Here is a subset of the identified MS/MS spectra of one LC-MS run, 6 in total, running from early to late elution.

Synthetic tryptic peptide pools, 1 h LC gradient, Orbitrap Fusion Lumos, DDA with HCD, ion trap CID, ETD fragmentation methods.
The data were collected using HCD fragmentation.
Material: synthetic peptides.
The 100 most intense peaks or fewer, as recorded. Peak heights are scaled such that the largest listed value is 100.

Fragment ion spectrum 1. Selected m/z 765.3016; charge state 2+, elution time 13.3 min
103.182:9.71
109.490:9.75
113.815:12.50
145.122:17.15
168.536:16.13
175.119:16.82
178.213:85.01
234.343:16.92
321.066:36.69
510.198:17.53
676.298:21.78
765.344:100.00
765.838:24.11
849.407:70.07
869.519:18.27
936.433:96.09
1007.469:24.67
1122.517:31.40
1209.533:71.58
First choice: C[Carbamidomethyl]C[Carbamidomethyl]SDASGSNSESLR (0.90)
Mods: carbamidomethylation on C1 and carbamidomethylation on C2; Calculated mass: 1528.5882 Da; Mass error: +0.3 ppm; Precursor neutral mass: 1528.589 Da; Specificity: one end was not made by the enzyme
Peak assignments:
m/z 175.119: y(1)
m/z 321.066: b(2)
m/z 676.298: y(13)-18^2
m/z 849.407: y(8)
m/z 936.433: y(9)
m/z 1007.469: y(10)
m/z 1122.517: y(11)
m/z 1209.533: y(12)

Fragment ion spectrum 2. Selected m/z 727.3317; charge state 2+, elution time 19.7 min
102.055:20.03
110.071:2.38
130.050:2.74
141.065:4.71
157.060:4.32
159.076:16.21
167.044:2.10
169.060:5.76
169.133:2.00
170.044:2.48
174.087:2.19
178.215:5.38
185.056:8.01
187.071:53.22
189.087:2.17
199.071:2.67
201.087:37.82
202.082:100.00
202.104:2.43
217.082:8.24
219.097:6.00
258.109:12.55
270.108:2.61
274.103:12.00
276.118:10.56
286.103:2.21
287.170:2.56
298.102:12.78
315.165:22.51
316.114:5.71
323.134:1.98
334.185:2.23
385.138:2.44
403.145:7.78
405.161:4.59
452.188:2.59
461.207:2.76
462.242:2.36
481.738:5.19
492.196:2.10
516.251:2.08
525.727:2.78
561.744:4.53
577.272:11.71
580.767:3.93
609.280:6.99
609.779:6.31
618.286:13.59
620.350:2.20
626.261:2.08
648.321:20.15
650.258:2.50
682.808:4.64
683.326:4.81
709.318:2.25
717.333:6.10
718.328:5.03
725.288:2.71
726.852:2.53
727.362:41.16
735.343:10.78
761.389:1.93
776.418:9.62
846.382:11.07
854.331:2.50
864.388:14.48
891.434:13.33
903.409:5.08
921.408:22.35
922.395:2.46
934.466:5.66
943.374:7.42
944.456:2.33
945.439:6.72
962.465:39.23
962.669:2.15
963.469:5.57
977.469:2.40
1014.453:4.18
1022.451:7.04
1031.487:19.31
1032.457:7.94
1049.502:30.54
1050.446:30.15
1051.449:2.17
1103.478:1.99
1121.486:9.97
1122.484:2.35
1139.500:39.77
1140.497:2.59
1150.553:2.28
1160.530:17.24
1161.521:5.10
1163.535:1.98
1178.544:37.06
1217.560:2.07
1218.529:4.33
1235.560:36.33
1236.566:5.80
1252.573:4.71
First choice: SNLPVHQDASEGEA (0.99)
Mods: none; Calculated mass: 1452.6481 Da; Mass error: +0.5 ppm; Precursor neutral mass: 1452.649 Da; Specificity: one end was not made by the enzyme
Peak assignments:
m/z 102.055: immonium E
m/z 110.071: immonium H
m/z 141.065: internal AS-18
m/z 159.076: internal AS
m/z 174.087: a(2)
m/z 185.056: b(2)-17
m/z 187.071: internal DA
m/z 189.087: internal SE-28
m/z 199.071: internal SE-18
m/z 201.087: y(2)-18
m/z 202.082: b(2)
m/z 217.082: internal SE
m/z 219.097: y(2)
m/z 258.109: y(3)-18
m/z 274.103: internal DAS
m/z 276.118: y(3)
m/z 287.170: a(3)
m/z 298.102: internal EGE-18
m/z 315.165: b(3)
m/z 316.114: internal EGE
m/z 334.185: internal PVH
m/z 403.145: internal DASE
m/z 405.161: y(4)
m/z 452.188: internal HQDA
m/z 462.242: internal PVHQ
m/z 481.738: b(9)^2
m/z 492.196: y(5)
m/z 516.251: b(10)-18^2
m/z 561.744: y(11)-17^2
m/z 577.272: internal PVHQD
m/z 580.767: b(11)-18^2
m/z 609.280: b(12)-18^2
m/z 609.779: b(12)-18^2 M+1
m/z 618.286: b(12)^2
m/z 682.808: b(13)^2
m/z 718.328: precursor-18^2
m/z 891.434: b(8)
m/z 934.466: a(9)
m/z 943.374: y(9)
m/z 944.456: b(9)-18
m/z 945.439: b(9)-17
m/z 962.465: b(9)
m/z 963.469: b(9) M+1
m/z 1031.487: b(10)-18
m/z 1032.457: b(10)-17
m/z 1049.502: b(10)
m/z 1121.486: y(11)-18
m/z 1122.484: y(11)-18 M+1
m/z 1139.500: y(11)
m/z 1140.497: y(11) M+1
m/z 1150.553: a(11)
m/z 1160.530: b(11)-18
m/z 1161.521: b(11)-18 M+1
m/z 1178.544: b(11)
m/z 1217.560: b(12)-18
m/z 1218.529: b(12)-17
m/z 1235.560: b(12)
m/z 1236.566: b(12) M+1
m/z 1252.573: y(12)

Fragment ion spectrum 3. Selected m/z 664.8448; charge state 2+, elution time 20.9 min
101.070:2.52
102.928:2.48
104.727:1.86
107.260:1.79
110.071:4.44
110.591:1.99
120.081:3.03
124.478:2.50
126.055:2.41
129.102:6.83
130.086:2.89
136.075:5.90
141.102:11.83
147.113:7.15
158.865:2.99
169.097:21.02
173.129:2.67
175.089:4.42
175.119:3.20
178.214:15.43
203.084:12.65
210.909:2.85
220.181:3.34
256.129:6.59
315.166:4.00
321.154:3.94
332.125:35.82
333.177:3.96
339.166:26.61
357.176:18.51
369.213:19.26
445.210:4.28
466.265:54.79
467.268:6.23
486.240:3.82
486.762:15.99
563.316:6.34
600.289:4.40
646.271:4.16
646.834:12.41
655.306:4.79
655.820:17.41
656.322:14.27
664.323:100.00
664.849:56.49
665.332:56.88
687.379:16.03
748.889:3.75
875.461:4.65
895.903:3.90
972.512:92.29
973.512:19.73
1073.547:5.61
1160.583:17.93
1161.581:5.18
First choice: PASTPTSPSALGSR (0.85)
Mods: none; Calculated mass: 1327.6732 Da; Mass error: +1.4 ppm; Precursor neutral mass: 1327.675 Da; Specificity: one end was not made by the enzyme
Peak assignments:
m/z 141.102: a(2)
m/z 169.097: b(2)
m/z 175.119: y(1)
m/z 256.129: b(3)
m/z 339.166: b(4)-18
m/z 357.176: b(4)
m/z 369.213: internal PSAL
m/z 486.762: y(10)^2
m/z 664.849: precursor^2
m/z 687.379: y(7)
m/z 875.461: y(9)
m/z 972.512: y(10)
m/z 973.512: y(10) M+1
m/z 1073.547: y(11)
m/z 1160.583: y(12)
m/z 1161.581: y(12) M+1

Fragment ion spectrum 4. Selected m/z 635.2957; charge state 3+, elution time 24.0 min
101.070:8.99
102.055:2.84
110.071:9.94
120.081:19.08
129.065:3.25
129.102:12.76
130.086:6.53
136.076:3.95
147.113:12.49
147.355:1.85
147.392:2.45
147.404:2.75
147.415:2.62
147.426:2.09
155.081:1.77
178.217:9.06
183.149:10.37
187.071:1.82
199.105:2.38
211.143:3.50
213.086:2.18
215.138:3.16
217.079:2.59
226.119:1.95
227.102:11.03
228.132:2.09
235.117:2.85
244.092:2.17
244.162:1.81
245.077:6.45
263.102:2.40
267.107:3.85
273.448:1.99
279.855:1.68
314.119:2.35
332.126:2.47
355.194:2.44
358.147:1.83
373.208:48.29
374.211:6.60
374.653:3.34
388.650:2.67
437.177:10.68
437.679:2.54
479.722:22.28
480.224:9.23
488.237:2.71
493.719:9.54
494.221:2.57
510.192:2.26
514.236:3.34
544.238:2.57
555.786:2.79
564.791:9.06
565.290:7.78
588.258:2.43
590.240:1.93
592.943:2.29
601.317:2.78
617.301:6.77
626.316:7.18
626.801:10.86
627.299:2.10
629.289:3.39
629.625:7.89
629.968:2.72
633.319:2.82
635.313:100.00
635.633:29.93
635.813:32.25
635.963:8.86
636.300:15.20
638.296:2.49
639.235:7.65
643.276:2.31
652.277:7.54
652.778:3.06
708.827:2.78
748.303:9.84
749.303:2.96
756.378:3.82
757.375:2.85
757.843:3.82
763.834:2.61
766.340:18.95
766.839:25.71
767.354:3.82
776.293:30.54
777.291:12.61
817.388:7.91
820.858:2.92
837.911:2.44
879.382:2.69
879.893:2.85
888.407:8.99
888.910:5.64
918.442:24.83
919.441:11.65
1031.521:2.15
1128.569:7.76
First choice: GADEHEHPLTSELDPEK (0.99)
Mods: none; Calculated mass: 1902.8595 Da; Mass error: +3.0 ppm; Precursor neutral mass: 1902.865 Da; Specificity: one end was not made by the enzyme
Peak assignments:
m/z 101.070: a(2)
m/z 102.055: immonium E
m/z 110.071: immonium H
m/z 129.065: b(2)
m/z 129.102: y(1)-18
m/z 130.086: y(1)-17
m/z 147.113: y(1)
m/z 183.149: internal PL-28
m/z 187.071: internal AD
m/z 199.105: internal PE-28
m/z 211.143: internal PL
m/z 213.086: internal DP
m/z 215.138: internal LT
m/z 217.079: internal SE
m/z 227.102: internal PE
m/z 235.117: internal HP
m/z 244.092: b(3)
m/z 245.077: internal DE
m/z 267.107: internal EH
m/z 355.194: y(3)-18
m/z 373.208: y(3)
m/z 374.211: y(3) M+1
m/z 388.650: b(7)^2
m/z 437.177: b(8)^2
m/z 437.679: b(8)^2 M+1
m/z 488.237: y(4)
m/z 493.719: b(9)^2
m/z 494.221: b(9)^2 M+1
m/z 510.192: b(5)
m/z 544.238: b(10)^2
m/z 555.786: y(10)-18^2
m/z 564.791: y(10)^2
m/z 565.290: y(10)^2 M+1
m/z 601.317: y(5)
m/z 629.289: precursor-18^3
m/z 633.319: y(11)^2
m/z 639.235: b(6)
m/z 643.276: b(12)-18^2
m/z 652.277: b(12)^2
m/z 652.778: b(12)^2 M+1
m/z 708.827: b(13)^2
m/z 748.303: a(7)
m/z 749.303: a(7) M+1
m/z 766.340: b(14)^2
m/z 766.839: b(14)^2 M+1
m/z 767.354: b(14)^2 M+2
m/z 776.293: b(7)
m/z 777.291: b(7) M+1
m/z 817.388: y(7)
m/z 879.382: b(16)^2
m/z 879.893: b(16)^2 M+1
m/z 888.407: y(15)^2
m/z 888.910: y(15)^2 M+1
m/z 918.442: y(8)
m/z 919.441: y(8) M+1
m/z 1031.521: y(9)
m/z 1128.569: y(10)

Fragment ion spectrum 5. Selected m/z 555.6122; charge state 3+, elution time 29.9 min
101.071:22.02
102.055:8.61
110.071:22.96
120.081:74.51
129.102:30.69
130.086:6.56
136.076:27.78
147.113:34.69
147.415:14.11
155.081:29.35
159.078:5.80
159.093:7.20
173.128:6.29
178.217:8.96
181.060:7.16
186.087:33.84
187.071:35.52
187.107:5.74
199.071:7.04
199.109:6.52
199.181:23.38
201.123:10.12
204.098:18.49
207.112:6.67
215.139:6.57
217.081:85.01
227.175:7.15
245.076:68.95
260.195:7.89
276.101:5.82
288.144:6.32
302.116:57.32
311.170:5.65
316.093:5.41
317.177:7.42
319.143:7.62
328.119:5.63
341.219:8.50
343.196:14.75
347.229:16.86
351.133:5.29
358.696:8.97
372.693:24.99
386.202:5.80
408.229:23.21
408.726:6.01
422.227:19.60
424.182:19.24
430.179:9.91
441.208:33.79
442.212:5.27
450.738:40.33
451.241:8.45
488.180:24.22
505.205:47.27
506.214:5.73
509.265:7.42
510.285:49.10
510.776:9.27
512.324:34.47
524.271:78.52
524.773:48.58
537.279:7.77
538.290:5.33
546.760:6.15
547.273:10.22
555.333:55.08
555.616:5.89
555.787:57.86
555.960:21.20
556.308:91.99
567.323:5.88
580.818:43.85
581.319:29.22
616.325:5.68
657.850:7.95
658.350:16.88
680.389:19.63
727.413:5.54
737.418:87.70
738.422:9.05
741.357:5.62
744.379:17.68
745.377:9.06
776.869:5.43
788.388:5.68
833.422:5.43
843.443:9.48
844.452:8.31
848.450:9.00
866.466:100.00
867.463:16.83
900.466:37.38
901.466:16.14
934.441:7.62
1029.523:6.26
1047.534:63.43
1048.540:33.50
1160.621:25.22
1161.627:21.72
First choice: LIHHDQVGFIPGM[Oxidation]QG (0.99)
Mods: oxidation on M13; Calculated mass: 1663.8141 Da; Mass error: +0.4 ppm; Precursor neutral mass: 1663.815 Da; Specificity: one end was not made by the enzyme
Peak assignments:
m/z 101.071: immonium Q
m/z 110.071: immonium H
m/z 120.081: immonium F
m/z 186.087: y(2)-18
m/z 187.071: y(2)-17
m/z 199.181: a(2)
m/z 204.098: y(2)
m/z 227.175: b(2)
m/z 302.116: internal PGM[Oxidation]
m/z 351.133: y(3)
m/z 372.693: b(6)^2
m/z 422.227: b(7)^2
m/z 430.179: internal PGM[Oxidation]Q
m/z 441.208: y(5)-64
m/z 442.212: y(5)-64 M+1
m/z 450.738: b(8)^2
m/z 451.241: b(8)^2 M+1
m/z 488.180: y(5)-17
m/z 505.205: y(5)
m/z 506.214: y(5) M+1
m/z 524.271: b(9)^2
m/z 524.773: b(9)^2 M+1
m/z 555.616: precursor^3
m/z 580.818: b(10)^2
m/z 581.319: b(10)^2 M+1
m/z 616.325: b(5)
m/z 657.850: b(12)^2
m/z 744.379: b(6)
m/z 745.377: b(6) M+1
m/z 843.443: b(7)
m/z 844.452: b(7) M+1
m/z 900.466: b(8)
m/z 901.466: b(8) M+1
m/z 1029.523: b(9)-18
m/z 1047.534: b(9)
m/z 1048.540: b(9) M+1
m/z 1160.621: b(10)
m/z 1161.627: b(10) M+1

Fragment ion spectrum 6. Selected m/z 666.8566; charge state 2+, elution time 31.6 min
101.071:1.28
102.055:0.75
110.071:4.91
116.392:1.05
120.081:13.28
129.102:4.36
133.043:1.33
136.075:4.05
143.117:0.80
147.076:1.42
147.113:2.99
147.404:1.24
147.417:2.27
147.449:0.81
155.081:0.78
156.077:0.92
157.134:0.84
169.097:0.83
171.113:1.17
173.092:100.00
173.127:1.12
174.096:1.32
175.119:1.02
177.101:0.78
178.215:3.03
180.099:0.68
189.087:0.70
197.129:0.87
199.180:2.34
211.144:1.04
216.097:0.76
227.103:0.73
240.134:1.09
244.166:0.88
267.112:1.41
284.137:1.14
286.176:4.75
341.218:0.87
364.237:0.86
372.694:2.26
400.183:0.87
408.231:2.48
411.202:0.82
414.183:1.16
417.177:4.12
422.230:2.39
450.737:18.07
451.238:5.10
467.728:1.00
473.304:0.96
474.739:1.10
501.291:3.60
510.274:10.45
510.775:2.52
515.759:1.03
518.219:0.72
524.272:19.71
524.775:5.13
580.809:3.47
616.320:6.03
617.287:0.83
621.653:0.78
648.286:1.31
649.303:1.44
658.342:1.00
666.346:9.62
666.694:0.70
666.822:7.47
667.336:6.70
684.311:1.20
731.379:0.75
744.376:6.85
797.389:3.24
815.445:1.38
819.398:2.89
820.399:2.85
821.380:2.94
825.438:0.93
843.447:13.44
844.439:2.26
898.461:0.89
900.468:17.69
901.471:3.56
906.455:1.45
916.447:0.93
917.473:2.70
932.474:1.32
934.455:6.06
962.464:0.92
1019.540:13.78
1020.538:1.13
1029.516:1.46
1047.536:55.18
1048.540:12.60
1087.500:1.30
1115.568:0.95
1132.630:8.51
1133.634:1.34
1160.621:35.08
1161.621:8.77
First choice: LIHHDQVGFIPG (0.99)
Mods: none; Calculated mass: 1331.6986 Da; Mass error: +0.0 ppm; Precursor neutral mass: 1331.699 Da; Specificity: one end was not made by the enzyme
Peak assignments:
m/z 101.071: immonium Q
m/z 110.071: immonium H
m/z 120.081: immonium F
m/z 155.081: y(2)-18
m/z 173.092: y(2)
m/z 174.096: y(2) M+1
m/z 199.180: a(2)
m/z 211.144: internal IP
m/z 286.176: y(3)
m/z 364.237: b(3)
m/z 372.694: b(6)^2
m/z 400.183: internal DQVG
m/z 422.230: b(7)^2
m/z 450.737: b(8)^2
m/z 451.238: b(8)^2 M+1
m/z 473.304: a(4)
m/z 501.291: b(4)
m/z 515.759: b(9)-17^2
m/z 524.272: b(9)^2
m/z 524.775: b(9)^2 M+1
m/z 580.809: b(10)^2
m/z 616.320: b(5)
m/z 658.342: precursor-17^2
m/z 744.376: b(6)
m/z 815.445: a(7)
m/z 825.438: b(7)-18
m/z 843.447: b(7)
m/z 844.439: b(7) M+1
m/z 900.468: b(8)
m/z 901.471: b(8) M+1
m/z 1019.540: a(9)
m/z 1020.538: a(9) M+1
m/z 1029.516: b(9)-18
m/z 1047.536: b(9)
m/z 1048.540: b(9) M+1
m/z 1132.630: a(10)
m/z 1133.634: a(10) M+1
m/z 1160.621: b(10)
m/z 1161.621: b(10) M+1